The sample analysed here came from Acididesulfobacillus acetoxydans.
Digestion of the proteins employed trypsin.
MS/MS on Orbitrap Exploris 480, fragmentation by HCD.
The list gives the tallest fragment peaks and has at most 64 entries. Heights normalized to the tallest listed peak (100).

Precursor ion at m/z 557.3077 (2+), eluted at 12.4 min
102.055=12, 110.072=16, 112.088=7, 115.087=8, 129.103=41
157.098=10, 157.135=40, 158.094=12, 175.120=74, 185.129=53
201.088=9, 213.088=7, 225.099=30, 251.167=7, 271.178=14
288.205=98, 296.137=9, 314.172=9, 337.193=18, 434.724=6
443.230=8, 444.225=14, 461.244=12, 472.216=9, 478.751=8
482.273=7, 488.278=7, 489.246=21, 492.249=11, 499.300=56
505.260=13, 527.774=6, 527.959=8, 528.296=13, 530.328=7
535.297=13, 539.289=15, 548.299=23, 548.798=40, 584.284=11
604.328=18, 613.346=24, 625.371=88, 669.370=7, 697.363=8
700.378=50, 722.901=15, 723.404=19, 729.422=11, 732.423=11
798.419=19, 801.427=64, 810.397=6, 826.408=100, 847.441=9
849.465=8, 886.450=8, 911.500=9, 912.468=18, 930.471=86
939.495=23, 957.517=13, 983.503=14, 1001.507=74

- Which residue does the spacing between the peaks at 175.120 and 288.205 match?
  The gap is 113.085, which matches leucine or isoleucine (L/I), residue mass 113.084.

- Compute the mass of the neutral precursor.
  1112.601 Da, calculated as (m/z − 1.00728) × 2.

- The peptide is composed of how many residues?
  Peptide length = 10 residues.

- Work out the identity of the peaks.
  y1 = 175.120; y2 = 288.205; y4 = 488.278; b5 = 539.289; b7 = 697.363; b8 = 826.408; b9 = 939.495; y1-NH3 = 158.094; y2-NH3 = 271.178; b9-H2O++ = 461.244; a7 = 669.370; a9 = 911.500; precursor-H2O++ = 548.299; precursor-NH3++ = 548.798; internal AEL = 314.172; internal PDRI = 482.273; imm E = 102.055; imm R-NH3 = 112.088

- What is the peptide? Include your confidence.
    GPDRISAELR, 98%
Probable co-eluting peptide: SHAVDLAKDKVAMQR [z=3] - b2 = 225.099; b3 = 296.137; y4 = 505.260; y5 = 604.328; y6 = 732.423